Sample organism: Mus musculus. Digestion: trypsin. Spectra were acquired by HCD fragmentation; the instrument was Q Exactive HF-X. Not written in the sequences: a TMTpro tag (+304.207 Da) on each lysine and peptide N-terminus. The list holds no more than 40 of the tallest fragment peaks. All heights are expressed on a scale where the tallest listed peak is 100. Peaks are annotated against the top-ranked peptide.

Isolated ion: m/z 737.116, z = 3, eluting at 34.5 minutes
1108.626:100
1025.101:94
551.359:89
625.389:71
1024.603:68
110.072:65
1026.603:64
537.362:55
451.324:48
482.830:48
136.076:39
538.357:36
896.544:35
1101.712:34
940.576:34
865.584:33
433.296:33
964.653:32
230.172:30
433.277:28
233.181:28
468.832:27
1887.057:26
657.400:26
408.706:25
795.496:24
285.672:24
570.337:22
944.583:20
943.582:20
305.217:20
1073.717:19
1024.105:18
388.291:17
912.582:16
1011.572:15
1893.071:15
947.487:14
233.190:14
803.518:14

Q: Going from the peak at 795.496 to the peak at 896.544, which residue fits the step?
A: The two peaks differ by 101.048; this matches threonine (T), residue mass 101.048.

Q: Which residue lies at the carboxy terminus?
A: Lysine, i.e. K.

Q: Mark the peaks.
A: 451.324 y1; 538.357 y2; 625.389 y3; 795.496 y5; 896.544 y6; 1011.572 y7; 1108.626 y8; 865.584 b2; 433.296 b2++; 964.653 b3; 482.830 b3++; 1101.712 b4; 551.359 b4++; 657.400 b6++; 1073.717 a4; 110.072 immonium H; 305.217 whole tag

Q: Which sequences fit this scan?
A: KQVHPDTGISSK (99%)

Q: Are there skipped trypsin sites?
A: The chain stayed uncut after K1, which makes 1.

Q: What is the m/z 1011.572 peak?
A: The identity of the m/z 1011.572 peak is y7: the last 7 residues (DTGISSK), charge 1+.

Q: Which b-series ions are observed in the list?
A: b2, b3, b4 and b6.